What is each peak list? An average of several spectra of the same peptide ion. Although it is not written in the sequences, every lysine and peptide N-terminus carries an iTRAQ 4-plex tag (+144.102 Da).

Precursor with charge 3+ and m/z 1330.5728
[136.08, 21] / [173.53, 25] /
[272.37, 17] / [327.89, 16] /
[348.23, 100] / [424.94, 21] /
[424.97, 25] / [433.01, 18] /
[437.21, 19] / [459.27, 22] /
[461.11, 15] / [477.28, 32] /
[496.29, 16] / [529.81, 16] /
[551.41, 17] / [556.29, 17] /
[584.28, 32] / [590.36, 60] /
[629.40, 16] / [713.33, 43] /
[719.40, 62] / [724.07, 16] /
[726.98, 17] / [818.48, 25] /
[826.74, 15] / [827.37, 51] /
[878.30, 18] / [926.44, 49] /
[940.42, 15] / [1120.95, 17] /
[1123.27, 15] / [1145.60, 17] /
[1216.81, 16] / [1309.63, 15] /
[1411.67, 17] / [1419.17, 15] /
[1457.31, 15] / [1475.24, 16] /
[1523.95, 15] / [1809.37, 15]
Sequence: EYFENVQEM[Oxidation]DVNNEENYIGPDEGS[Phospho]EVELEGK (0.70); or EYFENVQEM[Oxidation]DVNNEENY[Phospho]IGPDEGSEVELEGK (0.15)
Annotation, assuming the first: {"Imm-Y": 136.08, "y2": 348.23, "b2": 437.21, "y3-18": 459.27, "y3": 477.28, "a3": 556.29, "b3": 584.28, "y4": 590.36, "b4": 713.33, "y5": 719.40, "y6": 818.48, "b5": 827.37, "b6": 926.44}

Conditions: The biological source of the sample is Plasmodium falciparum. The peptide ions were fragmented by HCD.